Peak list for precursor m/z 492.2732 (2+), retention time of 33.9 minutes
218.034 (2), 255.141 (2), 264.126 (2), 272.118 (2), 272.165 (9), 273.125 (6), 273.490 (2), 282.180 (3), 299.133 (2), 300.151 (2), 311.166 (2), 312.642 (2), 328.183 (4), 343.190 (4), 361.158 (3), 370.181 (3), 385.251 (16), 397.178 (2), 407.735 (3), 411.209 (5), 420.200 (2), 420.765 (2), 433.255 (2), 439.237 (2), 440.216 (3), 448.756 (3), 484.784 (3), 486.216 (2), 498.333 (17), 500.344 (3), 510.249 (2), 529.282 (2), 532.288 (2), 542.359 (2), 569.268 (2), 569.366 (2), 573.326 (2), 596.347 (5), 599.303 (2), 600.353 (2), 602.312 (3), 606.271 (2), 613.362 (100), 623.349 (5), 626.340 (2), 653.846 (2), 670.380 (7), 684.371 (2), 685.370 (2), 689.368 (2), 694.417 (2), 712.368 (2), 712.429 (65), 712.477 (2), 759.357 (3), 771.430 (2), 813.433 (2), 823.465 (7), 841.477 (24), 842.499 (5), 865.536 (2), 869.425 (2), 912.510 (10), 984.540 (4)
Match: AAEVDLIPR (tentative, 50%) or AAEVDIIPR (tentative, 50%)
Marked peaks for the leading candidate: 272.17 -> y2 | 385.25 -> y3 | 498.33 -> y4 | 613.36 -> y5 | 712.43 -> y6 | 841.48 -> y7 | 912.51 -> y8 | 272.12 -> b3 | 486.22 -> b5 | 599.30 -> b6 | 712.37 -> b7 | 255.14 -> y2-17 | 596.35 -> y5-17 | 694.42 -> y6-18 | 823.47 -> y7-18 | 300.15 -> int AEV | 328.18 -> int VDL

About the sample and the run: Proteolytic enzyme: trypsin.